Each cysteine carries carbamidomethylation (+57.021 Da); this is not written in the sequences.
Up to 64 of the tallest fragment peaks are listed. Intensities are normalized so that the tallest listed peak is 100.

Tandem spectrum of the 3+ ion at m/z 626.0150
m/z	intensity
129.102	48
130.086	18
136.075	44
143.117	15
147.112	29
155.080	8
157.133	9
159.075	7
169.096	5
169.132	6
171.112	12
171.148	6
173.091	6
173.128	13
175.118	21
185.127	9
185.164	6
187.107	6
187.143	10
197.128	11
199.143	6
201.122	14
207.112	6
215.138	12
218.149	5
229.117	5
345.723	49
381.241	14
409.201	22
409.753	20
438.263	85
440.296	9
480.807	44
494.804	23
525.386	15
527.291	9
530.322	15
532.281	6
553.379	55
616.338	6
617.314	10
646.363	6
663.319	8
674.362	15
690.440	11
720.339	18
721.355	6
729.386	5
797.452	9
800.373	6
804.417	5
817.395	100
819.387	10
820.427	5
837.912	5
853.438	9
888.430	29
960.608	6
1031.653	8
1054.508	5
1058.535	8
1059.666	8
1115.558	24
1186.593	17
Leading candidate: RVAIIHAGGLAPGMNTAAR (99%)
Modified residues: none; Calculated mass: 1875.0261 Da; Error: -1.6 ppm; Matched intensity: 59%; Cleavages seen: 12 of 18; Observed mass: 1875.023 Da; Order not fixed by the main ion series: R1-I4, N15-A18
Ions assigned:
175.118	y1
532.281	y5
663.319	y6
720.339	y7
817.395	y8
409.201	y8++
888.430	y9
1058.535	y11
1115.558	y12
1186.593	y13
440.296	b4
553.379	b5
690.440	b6
345.723	b6++
381.241	b7++
409.753	b8++
438.263	b9++
494.804	b10++
530.322	b11++
800.373	y8-NH3
525.386	a5
143.117	int(VA-CO)
155.080	int(PG)
157.133	int(AI-CO)
169.096	int(AP)
171.112	int(VA)
173.091	int(TA)
185.127	int(AI)

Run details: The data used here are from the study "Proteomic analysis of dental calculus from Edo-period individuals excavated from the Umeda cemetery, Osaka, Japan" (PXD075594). The sample: organism: Homo sapiens; material: dental calculus (archaeological). Proteins were cut into peptides with trypsin. Instrument: Q Exactive Plus, HCD.